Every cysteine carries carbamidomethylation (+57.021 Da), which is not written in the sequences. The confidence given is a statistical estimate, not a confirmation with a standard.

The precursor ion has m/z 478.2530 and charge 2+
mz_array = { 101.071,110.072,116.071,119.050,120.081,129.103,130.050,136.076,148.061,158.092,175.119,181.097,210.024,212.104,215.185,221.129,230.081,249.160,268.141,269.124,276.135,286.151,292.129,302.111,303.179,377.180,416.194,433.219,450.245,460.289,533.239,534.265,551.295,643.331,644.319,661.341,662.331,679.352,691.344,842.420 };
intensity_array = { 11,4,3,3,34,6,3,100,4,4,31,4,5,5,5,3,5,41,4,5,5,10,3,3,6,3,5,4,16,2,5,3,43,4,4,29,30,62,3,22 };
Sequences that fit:
1) LYQTFQR	possible, 50%
2) IYQTFQR	possible, 50%
I/L variants: identical fragment masses.
Observed mass: 954.491 Da
Labelled peaks (top candidate):
* 101.071 = Imm-Q
* 120.081 = Imm-F
* 136.076 = Imm-Y
* 158.092 = y1-NH3
* 175.119 = y1
* 249.160 = a2
* 276.135 = internal FQ
* 286.151 = y2-NH3
* 292.129 = internal YQ
* 303.179 = y2
* 377.180 = internal QTF
* 433.219 = y3-NH3
* 450.245 = y3
* 534.265 = y4-NH3
* 551.295 = y4
* 661.341 = y5-H2O
* 662.331 = y5-NH3
* 679.352 = y5
* 842.420 = y6

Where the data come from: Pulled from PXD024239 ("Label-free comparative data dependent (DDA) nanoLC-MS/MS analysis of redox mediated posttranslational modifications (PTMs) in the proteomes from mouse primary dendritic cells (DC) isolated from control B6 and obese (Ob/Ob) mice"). Derived from Mus musculus. Proteolysis was carried out with trypsin. For these measurements the instrument was Q Exactive HF.